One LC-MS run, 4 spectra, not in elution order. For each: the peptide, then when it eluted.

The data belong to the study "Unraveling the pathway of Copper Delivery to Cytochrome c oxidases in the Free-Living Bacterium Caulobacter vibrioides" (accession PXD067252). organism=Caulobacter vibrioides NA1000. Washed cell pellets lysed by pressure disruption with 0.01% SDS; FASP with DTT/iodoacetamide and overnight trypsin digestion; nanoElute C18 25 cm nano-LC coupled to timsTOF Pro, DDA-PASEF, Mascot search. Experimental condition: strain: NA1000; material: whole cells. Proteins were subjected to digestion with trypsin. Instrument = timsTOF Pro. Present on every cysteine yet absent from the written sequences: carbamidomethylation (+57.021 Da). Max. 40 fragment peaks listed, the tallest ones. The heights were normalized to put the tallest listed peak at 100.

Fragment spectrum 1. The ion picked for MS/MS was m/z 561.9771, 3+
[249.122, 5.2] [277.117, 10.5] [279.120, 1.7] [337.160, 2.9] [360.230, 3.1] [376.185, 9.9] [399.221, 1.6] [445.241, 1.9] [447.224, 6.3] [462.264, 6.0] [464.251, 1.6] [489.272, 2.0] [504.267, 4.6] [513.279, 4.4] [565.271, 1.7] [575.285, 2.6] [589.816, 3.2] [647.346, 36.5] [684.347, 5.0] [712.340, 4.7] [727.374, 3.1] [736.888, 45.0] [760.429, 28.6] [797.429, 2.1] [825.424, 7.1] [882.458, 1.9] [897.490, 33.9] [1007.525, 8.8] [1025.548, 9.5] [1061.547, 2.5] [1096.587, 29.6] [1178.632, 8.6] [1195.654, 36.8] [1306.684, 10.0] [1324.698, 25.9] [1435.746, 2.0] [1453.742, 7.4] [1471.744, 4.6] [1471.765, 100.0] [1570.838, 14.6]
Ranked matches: {"LVFEVAQHLGQSTVR": "high"}
Explained peaks:
1471.765 y13
1195.654 y11
647.346 y6
897.490 y8
1096.587 y10
760.429 y7
1324.698 y12
1570.838 y14
277.117 internal-FE
1306.684 y12-H2O
376.185 internal-VFE
1025.548 y9
1178.632 y11-NH3
1453.742 y13-H2O
447.224 internal-FEVA
462.264 y4
249.122 internal-FE-CO
504.267 y9-H2O++
513.279 y9++
589.816 y11-NH3++
727.374 y13-H2O++
360.230 b3
337.160 internal-AQH
489.272 b4
445.241 y4-NH3
Retention time: 36.1 min

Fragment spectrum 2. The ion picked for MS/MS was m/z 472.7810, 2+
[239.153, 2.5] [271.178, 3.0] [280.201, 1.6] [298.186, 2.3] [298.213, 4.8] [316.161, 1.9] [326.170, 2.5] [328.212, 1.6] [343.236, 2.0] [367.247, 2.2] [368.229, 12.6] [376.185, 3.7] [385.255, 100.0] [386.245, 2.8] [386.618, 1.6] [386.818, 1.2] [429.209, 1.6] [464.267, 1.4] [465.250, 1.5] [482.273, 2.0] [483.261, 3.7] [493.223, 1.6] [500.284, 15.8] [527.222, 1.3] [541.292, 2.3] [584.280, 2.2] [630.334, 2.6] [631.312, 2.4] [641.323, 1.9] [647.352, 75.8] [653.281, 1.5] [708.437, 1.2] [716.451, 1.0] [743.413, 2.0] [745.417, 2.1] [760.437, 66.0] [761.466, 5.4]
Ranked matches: {"ALLFDPLR": "high"}
Explained peaks:
385.255 y3
647.352 y5
760.437 y6
500.284 y4
368.229 y3-NH3
298.213 b3
376.185 internal-LFD
483.261 y4-NH3
271.178 y2-NH3
326.170 internal-DPL
367.247 y3-H2O
482.273 y4-H2O
743.413 y6-NH3
280.201 b3-H2O
464.267 parent-NH3++
Retention time: 41.7 min

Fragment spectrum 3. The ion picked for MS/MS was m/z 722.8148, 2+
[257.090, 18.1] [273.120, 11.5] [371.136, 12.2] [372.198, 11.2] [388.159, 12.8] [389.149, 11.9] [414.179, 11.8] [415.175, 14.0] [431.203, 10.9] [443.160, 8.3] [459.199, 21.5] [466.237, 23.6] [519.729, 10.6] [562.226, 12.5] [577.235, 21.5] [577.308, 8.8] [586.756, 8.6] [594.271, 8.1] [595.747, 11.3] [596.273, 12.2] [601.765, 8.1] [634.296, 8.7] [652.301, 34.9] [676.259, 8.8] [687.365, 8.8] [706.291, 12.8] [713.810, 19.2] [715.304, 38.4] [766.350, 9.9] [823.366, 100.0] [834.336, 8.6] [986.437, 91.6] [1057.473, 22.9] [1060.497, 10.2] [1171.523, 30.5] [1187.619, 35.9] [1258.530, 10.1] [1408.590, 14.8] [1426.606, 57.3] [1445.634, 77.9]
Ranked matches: {"WSNAYGNGEGFSR": "high"}
Explained peaks:
823.366 y8
986.437 y9
652.301 y6
1171.523 y11
466.237 y4
1057.473 y10
459.199 b4
713.810 parent-H2O++
388.159 b3
371.136 b3-NH3
273.120 internal-SNA
431.203 a4
1258.530 y12
766.350 y7
634.296 y6-H2O
Retention time: 26.6 min

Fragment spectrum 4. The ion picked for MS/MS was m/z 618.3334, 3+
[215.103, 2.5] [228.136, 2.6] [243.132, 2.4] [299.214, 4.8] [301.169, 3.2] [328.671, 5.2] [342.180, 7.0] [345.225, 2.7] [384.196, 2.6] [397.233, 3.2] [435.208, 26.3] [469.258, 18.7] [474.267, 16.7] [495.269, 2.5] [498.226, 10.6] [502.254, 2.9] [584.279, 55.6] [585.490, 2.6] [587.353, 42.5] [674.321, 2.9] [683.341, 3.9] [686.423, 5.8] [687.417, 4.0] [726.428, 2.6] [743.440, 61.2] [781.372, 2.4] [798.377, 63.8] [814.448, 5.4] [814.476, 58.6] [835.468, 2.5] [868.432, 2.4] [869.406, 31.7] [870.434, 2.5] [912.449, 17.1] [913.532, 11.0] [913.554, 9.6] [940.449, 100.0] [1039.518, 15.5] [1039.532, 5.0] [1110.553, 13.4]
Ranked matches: {"RGSPADVDAAVAGVLEAVR": "high"}
Explained peaks:
940.449 b10
798.377 b8
743.440 y7
814.476 y8
584.279 b6
587.353 y5
869.406 b9
435.208 b9++
469.258 b5
912.449 a10
474.267 y4
1039.518 b11
1110.553 b12
913.554 y9
342.180 b7++
686.423 y6
683.341 b7
345.225 y3
228.136 internal-VAG
726.428 y7-NH3
215.103 internal-DV
243.132 internal-LE
Retention time: 43.1 min